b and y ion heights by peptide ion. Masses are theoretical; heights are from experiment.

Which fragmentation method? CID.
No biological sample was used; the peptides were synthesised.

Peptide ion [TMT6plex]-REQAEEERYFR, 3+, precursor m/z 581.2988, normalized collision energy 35
175.119	8	y1+
258.161	4	b2++
321.180	29	y4++
322.187	8	y2+
357.708	4	b4++
386.271	100	b1+
422.230	13	b5++
450.222	44	y6++
485.251	15	y3+
486.751	15	b6++
515.314	15	b2+
550.262	44	y8++
551.272	21	b7++
614.291	15	y9++
629.323	8	b8++
641.352	4	y4+
643.372	10	b3+
678.813	8	y10++
710.855	4	b9++
714.410	6	b4+
770.394	12	y5+
784.389	38	b10++
843.452	15	b5+
899.437	2	y6+
972.495	25	b6+
1101.537	4	b7+

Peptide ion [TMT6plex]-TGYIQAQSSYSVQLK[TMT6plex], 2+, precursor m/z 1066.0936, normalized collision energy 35
331.218	7	b1+
376.276	45	y1+
388.239	16	b2+
489.360	37	y2+
551.303	79	b3+
617.418	58	y3+
664.387	67	b4+
670.375	2	y10++
716.487	23	y4+
734.404	1	y11++
792.445	100	b5+
803.519	53	y5+
863.482	62	b6+
900.988	2	y14++
966.582	44	y6+
991.541	82	b7+
1053.614	22	y7+
1078.573	21	b8+
1140.646	86	y8+
1165.605	22	b9+
1268.705	49	y9+
1328.668	29	b10+
1339.742	76	y10+
1415.700	28	b11+
1467.800	64	y11+
1514.769	26	b12+
1580.885	27	y12+
1642.827	38	b13+
1743.948	6	y13+
1755.911	35	b14+
1800.969	13	y14+

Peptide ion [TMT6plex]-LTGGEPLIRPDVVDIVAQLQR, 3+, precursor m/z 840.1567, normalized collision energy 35
343.254	6	b1+
416.262	1	y3+
444.302	3	b2+
501.323	2	b3+
544.320	2	y4+
558.345	3	b4+
583.858	15	b9++
615.357	3	y5+
687.387	38	b5+
689.898	100	b11++
714.426	3	y6+
739.432	5	b12++
754.931	1	y13++
784.440	1	b6+
788.967	3	b13++
811.473	3	y14++
827.510	33	y7+
846.480	13	b14++
897.524	6	b7+
903.022	11	b15++
916.541	65	y16++
942.537	5	y8+
952.556	11	b16++
988.075	8	b17++
1009.573	4	y18++
1010.608	3	b8+
1038.084	13	y19++
1041.605	6	y9+
1052.104	13	b18++
1088.608	34	y20++
1108.646	4	b19++
1140.674	32	y10+
1172.676	11	b20++
1255.700	1	y11+
1352.753	9	y12+

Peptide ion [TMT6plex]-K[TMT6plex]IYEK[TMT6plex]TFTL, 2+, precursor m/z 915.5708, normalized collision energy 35
587.428	36	b1+
675.442	40	b5++
700.512	15	b2+
725.965	52	b6++
799.500	100	b7++
838.524	48	y5+
850.023	84	b8++
863.576	10	b3+
967.566	9	y6+
992.618	26	b4+
1130.630	22	y7+
1243.714	25	y8+

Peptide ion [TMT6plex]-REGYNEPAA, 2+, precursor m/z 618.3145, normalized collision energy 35
258.145	13	y3+
368.203	2	b4++
386.271	4	b1+
387.187	2	y4+
425.224	23	b5++
489.746	100	b6++
501.230	4	y5+
515.314	5	b2+
538.272	42	b7++
572.335	6	b3+
573.791	57	b8++
721.315	2	y7+
735.399	3	b4+
849.442	7	b5+
850.358	4	y8+
978.484	24	b6+

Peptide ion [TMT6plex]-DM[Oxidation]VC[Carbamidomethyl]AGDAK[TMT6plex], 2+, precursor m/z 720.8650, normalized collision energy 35
345.197	23	b1+
376.276	23	y1+
425.718	3	y6++
447.313	100	y2+
475.252	13	y7++
492.233	6	b2+
548.770	12	y8++
591.301	42	b3+
619.361	11	y4+
690.398	85	y5+
751.332	9	b4+
822.369	18	b5+
850.429	13	y6+
879.390	4	b6+
949.497	16	y7+
994.417	74	b7+
1065.454	5	b8+
1096.533	20	y8+

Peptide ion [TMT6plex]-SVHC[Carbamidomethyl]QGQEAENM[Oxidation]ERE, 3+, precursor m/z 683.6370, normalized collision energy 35
277.168	11	b3++
290.623	7	y4++
304.162	7	y2+
357.184	14	b4++
416.271	18	b2+
421.213	50	b5++
433.204	11	y3+
449.724	25	b6++
513.753	89	b7++
553.330	64	b3+
578.274	100	b8++
580.240	18	y4+
604.746	18	y10++
613.793	61	b9++
668.775	21	y11++
694.282	29	y5+
713.360	14	b4+
735.336	11	b11++
748.791	21	y12++
808.853	11	b12++
817.320	14	y13++
823.325	29	y6+
841.419	11	b5+
873.375	18	b13++
894.362	43	y7+
898.440	7	b6+
951.425	4	b14++
1023.405	25	y8+
1151.463	7	y9+
1208.485	29	y10+
1336.543	4	y11+
1496.574	7	y12+

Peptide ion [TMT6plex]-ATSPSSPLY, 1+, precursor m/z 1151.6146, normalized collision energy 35
392.218	5	y3+
402.255	11	b2+
479.250	2	y4+
489.287	36	b3+
663.335	14	y6+
673.372	27	b5+
750.367	5	y7+
760.404	89	b6+
851.415	4	y8+
857.457	5	b7+
970.541	100	b8+

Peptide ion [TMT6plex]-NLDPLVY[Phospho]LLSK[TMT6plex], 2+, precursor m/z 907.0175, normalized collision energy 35
344.213	7	b1+
376.276	5	y1+
457.297	7	b2+
463.308	6	y2+
572.324	100	b3+
572.833	20	y7++
576.392	4	y3+
689.476	3	y4+
782.461	4	b5+
881.529	6	b6+
932.506	7	y5+
1031.574	5	y6+
1124.559	2	b7+
1144.658	5	y7+
1237.643	2	b8+
1241.711	97	y8+
1350.727	3	b9+
1356.738	5	y9+
1469.822	2	y10+

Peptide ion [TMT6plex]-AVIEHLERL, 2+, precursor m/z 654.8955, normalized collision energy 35
288.203	16	y2+
301.207	22	b1+
390.234	34	b5++
398.719	4	y6++
400.276	30	b2+
417.246	5	y3+
446.776	12	b6++
455.261	1	y7++
504.795	6	y8++
511.298	23	b7++
513.360	25	b3+
530.330	9	y4+
589.348	100	b8++
642.402	75	b4+
667.389	75	y5+
779.461	26	b5+
796.431	26	y6+
892.545	17	b6+
909.515	37	y7+
1008.584	34	y8+
1021.588	31	b7+

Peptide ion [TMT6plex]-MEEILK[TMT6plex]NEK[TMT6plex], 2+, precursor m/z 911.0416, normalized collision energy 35
361.211	8	b1+
376.276	37	y1+
488.813	8	y4++
490.253	34	b2+
505.318	19	y2+
545.355	7	y5++
601.897	28	y6++
619.361	100	y3+
658.886	15	b7++
666.419	33	y7++
723.407	39	b8++
730.940	15	y8++
732.380	67	b4+
845.464	43	b5+
976.619	53	y4+
1089.703	41	y5+
1202.722	77	b6+
1316.765	20	b7+
1331.830	29	y7+
1445.807	36	b8+
1460.872	20	y8+